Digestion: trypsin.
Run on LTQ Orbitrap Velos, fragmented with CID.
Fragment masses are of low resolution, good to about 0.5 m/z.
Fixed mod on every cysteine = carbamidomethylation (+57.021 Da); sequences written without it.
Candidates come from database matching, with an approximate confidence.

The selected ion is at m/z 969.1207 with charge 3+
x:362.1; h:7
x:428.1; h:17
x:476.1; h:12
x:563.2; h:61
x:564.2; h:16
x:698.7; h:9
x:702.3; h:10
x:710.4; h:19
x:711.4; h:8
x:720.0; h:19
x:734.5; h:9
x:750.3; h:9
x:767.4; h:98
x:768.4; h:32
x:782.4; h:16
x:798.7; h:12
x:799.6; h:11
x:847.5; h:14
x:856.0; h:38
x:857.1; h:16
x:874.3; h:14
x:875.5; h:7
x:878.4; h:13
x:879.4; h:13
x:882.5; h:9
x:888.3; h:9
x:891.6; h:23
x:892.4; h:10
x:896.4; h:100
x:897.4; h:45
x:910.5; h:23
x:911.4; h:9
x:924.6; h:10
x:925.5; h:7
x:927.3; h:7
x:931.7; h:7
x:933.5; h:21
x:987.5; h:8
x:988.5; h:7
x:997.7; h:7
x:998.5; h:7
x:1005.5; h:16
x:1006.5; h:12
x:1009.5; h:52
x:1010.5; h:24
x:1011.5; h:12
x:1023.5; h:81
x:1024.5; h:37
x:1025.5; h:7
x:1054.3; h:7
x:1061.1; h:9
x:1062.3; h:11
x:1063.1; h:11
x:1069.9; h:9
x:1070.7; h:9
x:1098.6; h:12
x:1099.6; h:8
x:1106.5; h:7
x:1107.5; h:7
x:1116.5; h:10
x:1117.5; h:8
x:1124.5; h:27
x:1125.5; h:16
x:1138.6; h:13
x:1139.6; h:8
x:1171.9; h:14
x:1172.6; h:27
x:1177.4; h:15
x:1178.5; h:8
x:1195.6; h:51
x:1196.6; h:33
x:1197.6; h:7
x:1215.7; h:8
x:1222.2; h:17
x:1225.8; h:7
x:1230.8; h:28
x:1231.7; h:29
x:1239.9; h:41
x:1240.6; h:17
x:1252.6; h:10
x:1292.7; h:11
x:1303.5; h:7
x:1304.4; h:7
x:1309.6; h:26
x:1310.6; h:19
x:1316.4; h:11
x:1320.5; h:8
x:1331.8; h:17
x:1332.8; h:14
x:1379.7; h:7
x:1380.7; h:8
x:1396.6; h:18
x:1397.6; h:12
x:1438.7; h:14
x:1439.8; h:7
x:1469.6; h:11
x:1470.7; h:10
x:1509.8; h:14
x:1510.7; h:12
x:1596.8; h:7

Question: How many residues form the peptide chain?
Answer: 27 residues.

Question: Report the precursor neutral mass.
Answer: 2904.340 Da; that is (m/z − 1.00728) times 3.

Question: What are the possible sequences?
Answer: VAEQPQEQITANEASGNEIEGFSNSQK
P(correct): 99%
Not ruled out: none in contention

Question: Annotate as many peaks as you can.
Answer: 362.1 y3; 428.1 b4; 476.1 y4; 563.2 y5; 564.2 y5 isotope; 698.7 y13(2+); 710.4 y6; 711.4 y6 isotope; 720.0 b13(2+); 734.5 y14(2+); 750.3 y7-NH3; 767.4 y7; 768.4 y7 isotope; 782.4 b7; 856.0 y16(2+); 878.4 y8-H2O; 879.4 y8-NH3; 891.6 y17(2+); 896.4 y8; 897.4 y8 isotope; 910.5 b8; 911.4 b8 isotope; 998.5 y19(2+); 1005.5 b19(2+) or b9-H2O; 1009.5 y9; 1010.5 y9 isotope; 1023.5 b9; 1024.5 b9 isotope; 1061.1 b20-H2O(2+); 1069.9 b20(2+); 1098.6 b21(2+); 1106.5 b10-H2O; 1124.5 b10; 1125.5 b10 isotope; 1138.6 y10; 1139.6 y10 isotope; 1171.9 b22(2+); 1195.6 b11; 1196.6 b11 isotope; 1215.7 b23(2+); 1239.9 y23(2+); 1252.6 y11; 1303.5 y24(2+); 1309.6 y12 or b12; 1316.4 b25(2+); 1379.7 y13-NH3; 1396.6 y13; 1397.6 y13 isotope; 1438.7 b13; 1439.8 b13 isotope; 1509.8 b14; 1510.7 b14 isotope

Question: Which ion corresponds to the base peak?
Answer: For m/z 896.4, the assignment is y8: the last 8 residues (EGFSNSQK), charge 1+.

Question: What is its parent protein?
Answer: DUF1410 domain-containing protein (mhp446, Q600K9, Mesomycoplasma hyopneumoniae), residues 1464 to 1490.

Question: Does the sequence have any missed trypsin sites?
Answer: Missed cleavages: none.